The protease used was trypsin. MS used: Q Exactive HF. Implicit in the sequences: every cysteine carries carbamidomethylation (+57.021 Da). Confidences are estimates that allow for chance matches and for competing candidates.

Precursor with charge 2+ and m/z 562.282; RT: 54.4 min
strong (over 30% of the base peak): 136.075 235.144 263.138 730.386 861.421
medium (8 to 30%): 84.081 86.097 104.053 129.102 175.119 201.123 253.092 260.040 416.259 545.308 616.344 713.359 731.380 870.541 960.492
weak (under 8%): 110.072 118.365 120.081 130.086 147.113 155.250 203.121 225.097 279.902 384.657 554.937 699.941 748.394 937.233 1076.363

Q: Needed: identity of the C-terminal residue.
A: Arginine, R.

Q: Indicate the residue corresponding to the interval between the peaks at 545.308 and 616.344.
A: Subtraction gives 71.036, which matches the residue mass of alanine (A) (71.037).

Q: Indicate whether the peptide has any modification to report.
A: No, there is none to report.

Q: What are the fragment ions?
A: 86.097 -> immonium L/I, 104.053 -> immonium M, 136.075 -> immonium Y, 175.119 -> y1, 235.144 -> a2, 263.138 -> b2, 416.259 -> y3, 545.308 -> y4, 616.344 -> y5, 713.359 -> y6-17, 730.386 -> y6, 861.421 -> y7, 960.492 -> y8

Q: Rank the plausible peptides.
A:
1) YVMNAEQIR - near certain, 99%